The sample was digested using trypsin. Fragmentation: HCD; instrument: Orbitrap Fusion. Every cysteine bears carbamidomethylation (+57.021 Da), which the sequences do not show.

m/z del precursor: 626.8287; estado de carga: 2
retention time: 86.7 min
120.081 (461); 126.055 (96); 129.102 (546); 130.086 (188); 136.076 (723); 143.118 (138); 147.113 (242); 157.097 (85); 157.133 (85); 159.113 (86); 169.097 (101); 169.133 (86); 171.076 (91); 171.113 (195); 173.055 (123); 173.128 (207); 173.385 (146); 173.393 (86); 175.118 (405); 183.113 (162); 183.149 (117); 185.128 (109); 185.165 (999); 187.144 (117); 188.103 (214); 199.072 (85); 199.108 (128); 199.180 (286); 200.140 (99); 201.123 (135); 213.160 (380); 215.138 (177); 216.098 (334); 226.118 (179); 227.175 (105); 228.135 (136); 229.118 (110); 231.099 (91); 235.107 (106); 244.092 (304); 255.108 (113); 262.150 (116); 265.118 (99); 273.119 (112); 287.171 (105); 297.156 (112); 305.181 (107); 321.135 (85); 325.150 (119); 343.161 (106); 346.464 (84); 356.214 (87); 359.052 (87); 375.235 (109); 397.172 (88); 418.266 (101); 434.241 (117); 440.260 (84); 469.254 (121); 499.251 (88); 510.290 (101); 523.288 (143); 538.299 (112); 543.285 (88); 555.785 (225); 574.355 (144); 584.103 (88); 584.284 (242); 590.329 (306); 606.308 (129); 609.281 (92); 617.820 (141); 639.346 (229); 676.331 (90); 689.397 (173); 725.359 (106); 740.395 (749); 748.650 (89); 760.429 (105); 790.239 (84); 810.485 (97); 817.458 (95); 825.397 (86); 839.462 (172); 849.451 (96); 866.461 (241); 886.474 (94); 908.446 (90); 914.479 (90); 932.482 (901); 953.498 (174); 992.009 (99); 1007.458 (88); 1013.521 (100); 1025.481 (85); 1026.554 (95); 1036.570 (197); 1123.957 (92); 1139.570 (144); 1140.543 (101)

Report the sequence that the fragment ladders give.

The precursor m/z of 626.8287 at charge 2+ translates to a neutral mass of 1251.643 Da.

y ladder from the C-terminus, baseline water + proton = 19.018:
y1 175.118: +156.100 = R
y2 262.150: +87.032 = S
y3 375.235: +113.085 = L/I
y4 538.299: +163.064 = Y
y5 639.346: +101.047 = T
y6 740.395: +101.049 = T
y7 839.462: +99.067 = V
y8 953.498: +114.036 = N
y? 1139.570: +186.072 = a gap (could be W, or A + D, or E + G, in either order)
Gap from the last y ion to MH+: 113.08 = L/I

These steps get as far as L<gap 186.072>NVTTYLSR, leaving the gaps open. Mass does not tell L from I, so L stands for either.

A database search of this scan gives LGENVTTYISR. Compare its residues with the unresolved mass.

- GE: calculated 186.064, observed 186.072
Peptide mass: 1251.646 Da (calculated).

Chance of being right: 99%
Peak assignments: imm Y 136.076, a2 143.118, b2 171.113, y1 175.118, y2 262.150, int. ENV-H2O 325.150, int. ENV 343.161, y3 375.235, b4-NH3 397.172, y4 538.299, p-H2O++ 617.820, y5 639.346, y6 740.395, y7 839.462, y8 953.498, y10 1139.570